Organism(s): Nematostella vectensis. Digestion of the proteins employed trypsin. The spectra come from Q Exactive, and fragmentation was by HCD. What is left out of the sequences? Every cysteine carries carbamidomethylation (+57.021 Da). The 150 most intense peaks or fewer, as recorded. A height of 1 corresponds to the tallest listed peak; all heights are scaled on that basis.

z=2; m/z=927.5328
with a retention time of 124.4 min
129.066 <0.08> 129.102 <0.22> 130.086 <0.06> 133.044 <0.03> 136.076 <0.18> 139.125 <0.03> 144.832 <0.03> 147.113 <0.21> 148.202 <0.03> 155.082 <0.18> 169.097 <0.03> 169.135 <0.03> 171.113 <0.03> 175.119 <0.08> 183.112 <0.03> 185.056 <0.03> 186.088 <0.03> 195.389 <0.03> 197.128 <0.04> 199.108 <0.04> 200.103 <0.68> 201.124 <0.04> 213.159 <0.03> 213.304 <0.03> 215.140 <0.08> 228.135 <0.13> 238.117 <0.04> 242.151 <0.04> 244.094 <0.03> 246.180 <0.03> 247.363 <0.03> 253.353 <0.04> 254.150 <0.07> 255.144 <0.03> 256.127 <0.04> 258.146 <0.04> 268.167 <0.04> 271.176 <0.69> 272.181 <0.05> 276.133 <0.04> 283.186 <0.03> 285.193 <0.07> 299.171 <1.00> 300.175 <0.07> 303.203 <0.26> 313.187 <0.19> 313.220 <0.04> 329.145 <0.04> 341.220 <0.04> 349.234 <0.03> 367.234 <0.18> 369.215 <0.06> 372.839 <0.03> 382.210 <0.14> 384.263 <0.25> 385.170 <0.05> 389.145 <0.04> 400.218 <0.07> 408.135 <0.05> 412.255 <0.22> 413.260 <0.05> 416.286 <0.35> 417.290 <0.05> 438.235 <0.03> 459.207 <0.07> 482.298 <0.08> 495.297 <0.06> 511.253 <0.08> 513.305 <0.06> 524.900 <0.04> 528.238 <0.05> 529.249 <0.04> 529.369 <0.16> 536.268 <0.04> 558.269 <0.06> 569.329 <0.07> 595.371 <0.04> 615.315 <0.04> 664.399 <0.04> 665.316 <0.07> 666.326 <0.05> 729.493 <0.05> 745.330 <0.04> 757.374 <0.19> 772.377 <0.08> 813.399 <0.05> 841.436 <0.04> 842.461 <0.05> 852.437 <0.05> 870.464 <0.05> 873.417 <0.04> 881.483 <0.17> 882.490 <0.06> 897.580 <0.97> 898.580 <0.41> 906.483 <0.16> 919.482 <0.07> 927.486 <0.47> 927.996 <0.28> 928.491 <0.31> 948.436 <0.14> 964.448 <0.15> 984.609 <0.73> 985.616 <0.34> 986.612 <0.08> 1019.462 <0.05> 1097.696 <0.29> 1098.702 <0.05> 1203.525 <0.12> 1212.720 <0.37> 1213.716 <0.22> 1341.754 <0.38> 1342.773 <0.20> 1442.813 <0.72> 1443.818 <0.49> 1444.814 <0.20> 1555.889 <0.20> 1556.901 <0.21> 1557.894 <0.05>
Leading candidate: AGAVITEDLSPASLIIGVK
Confidence: 99%
Monoisotopic mass: 1853.0510 Da | Mass error: +0.0 ppm | Measured neutral mass: 1853.051 Da
Fragment assignments: 129.066 b2, 129.102 y1-18, 130.086 y1-17, 147.113 y1, 169.097 int PA, 171.113 int AV, 183.112 int LS-18, 197.128 int IT-18, 200.103 b3, 201.124 int LS, 213.159 int VI, 215.140 int IT, 228.135 int GAV, 238.117 int SPA-18, 246.180 y2, 256.127 int SPA, 271.176 a4, 272.181 a4 13C, 285.193 y3-18, 299.171 b4, 300.175 b4 13C, 303.203 y3, 341.220 int GAVI, 369.215 int LSPA, 384.263 a5, 412.255 b5, 413.260 b5 13C, 416.286 y4, 417.290 y4 13C, 459.207 int ITED, 482.298 int PASLI, 495.297 b6-18, 513.305 b6, 529.369 y5, 729.493 y7, 757.374 b8, 842.461 a9, 852.437 b9-18, 870.464 b9, 897.580 y9, 898.580 y9 13C, 984.609 y10, 985.616 y10 13C, 986.612 y10 13C2, 1097.696 y11, 1098.702 y11 13C, 1212.720 y12, 1213.716 y12 13C, 1341.754 y13, 1442.813 y14, 1443.818 y14 13C, 1444.814 y14 13C2, 1555.889 y15, 1556.901 y15 13C, 1557.894 y15 13C2